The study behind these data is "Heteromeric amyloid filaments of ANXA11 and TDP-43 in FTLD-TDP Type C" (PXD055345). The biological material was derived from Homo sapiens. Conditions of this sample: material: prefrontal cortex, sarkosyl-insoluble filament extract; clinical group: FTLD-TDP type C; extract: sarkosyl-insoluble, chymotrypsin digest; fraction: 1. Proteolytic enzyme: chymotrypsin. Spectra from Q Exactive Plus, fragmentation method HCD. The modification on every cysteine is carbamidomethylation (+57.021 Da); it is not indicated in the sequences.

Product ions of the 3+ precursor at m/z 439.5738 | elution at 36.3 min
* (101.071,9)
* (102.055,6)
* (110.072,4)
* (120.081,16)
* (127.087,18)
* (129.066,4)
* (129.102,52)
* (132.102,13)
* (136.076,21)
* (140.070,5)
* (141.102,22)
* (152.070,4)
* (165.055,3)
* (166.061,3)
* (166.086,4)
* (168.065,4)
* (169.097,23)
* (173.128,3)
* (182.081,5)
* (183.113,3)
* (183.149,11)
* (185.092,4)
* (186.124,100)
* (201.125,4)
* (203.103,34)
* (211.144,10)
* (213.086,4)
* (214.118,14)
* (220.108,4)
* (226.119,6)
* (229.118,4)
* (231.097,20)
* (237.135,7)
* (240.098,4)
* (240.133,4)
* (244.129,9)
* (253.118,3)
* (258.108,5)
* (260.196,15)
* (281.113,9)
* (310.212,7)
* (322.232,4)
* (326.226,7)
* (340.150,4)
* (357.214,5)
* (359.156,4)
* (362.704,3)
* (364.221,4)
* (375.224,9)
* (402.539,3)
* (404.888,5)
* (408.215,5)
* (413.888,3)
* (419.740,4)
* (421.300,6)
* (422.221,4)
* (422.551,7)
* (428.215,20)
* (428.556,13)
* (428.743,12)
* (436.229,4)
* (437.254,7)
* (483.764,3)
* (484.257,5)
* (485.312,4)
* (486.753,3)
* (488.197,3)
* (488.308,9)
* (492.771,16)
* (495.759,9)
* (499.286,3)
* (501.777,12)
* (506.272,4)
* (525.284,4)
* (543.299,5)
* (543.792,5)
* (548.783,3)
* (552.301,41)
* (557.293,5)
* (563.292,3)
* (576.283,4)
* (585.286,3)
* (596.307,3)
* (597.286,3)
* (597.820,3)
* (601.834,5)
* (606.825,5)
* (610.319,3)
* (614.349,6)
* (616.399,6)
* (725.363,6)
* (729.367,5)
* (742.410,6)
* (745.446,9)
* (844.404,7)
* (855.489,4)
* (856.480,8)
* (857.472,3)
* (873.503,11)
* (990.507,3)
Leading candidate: NVTEQEKIDKL
Estimated confidence: firm
Molecular formula: C56H97N15O21
Error: +0.9 ppm
Explained intensity: 38%
Bonds covered: 10 of 10
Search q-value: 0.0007
Source protein: Alpha-enolase (ENO1, P06733)
Organism: Homo sapiens
Stretches of unproven order: none
What each peak is: 186.124 a2; 552.301 y9 2+; 492.771 y8-H2O 2+; 260.196 y2; 214.118 b2; 132.102 y1; 501.777 y8 2+; 428.743 y7-NH3 2+; 873.503 y7; 101.071 imm Q; 375.224 y3; 745.446 y6; 488.308 y4; 856.480 y7-NH3; 437.254 y7 2+; 102.055 imm E; 616.399 y5; 543.299 y9-H2O 2+; 357.214 y3-H2O; 543.792 y9-NH3 2+; 601.834 y10 2+; 855.489 y7-H2O; 359.156 int. TEQ; 364.221 y6-H2O 2+; 499.286 int. QEKI; 488.197 int. TEQE